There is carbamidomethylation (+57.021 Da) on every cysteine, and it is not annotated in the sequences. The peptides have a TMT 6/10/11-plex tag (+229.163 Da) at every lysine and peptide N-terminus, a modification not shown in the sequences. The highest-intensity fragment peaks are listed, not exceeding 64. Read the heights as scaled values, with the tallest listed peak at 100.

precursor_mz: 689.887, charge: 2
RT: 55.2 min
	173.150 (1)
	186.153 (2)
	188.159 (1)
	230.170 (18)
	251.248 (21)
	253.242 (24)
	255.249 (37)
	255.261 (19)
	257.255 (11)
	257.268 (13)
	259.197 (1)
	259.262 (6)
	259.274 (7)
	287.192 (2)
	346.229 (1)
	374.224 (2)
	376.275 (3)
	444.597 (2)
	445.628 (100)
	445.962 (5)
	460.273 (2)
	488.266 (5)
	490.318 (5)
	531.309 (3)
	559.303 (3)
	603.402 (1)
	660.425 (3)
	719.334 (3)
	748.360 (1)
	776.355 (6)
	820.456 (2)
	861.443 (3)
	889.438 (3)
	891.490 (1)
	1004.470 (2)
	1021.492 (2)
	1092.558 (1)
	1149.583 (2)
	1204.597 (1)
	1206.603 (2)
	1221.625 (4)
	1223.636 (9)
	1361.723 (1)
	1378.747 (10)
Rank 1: GSNACGINK
Match confidence: 0.90
Next best: nothing close
Calculated monoisotopic mass: 1377.7440 Da; Matched intensity: 23%; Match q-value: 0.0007; Residues the ladder does not order: none
Peaks accounted for: whole tag (230.170), a1 (259.197), b1 (287.192), a2 (346.229), b2 (374.224), y1 (376.275), a3 (460.273), b3 (488.266), y2 (490.318), a4 (531.309), b4 (559.303), y3 (603.402), y4 (660.425), b5 (719.334), a6 (748.360), b6 (776.355), y5 (820.456), a7 (861.443), b7 (889.438), y6 (891.490), y8 (1092.558), prec (1378.747)

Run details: organism=Cyprinodon variegatus. Experimental condition: run type: fraction series; material: liver; sex: male; TMT mix: 5 ethinyl estradiol 100 ng/L pools and 5 solvent control (DMSO) pools; time: 7 days exposure. Digested with trypsin. Acquisition instrument: LTQ Orbitrap Elite.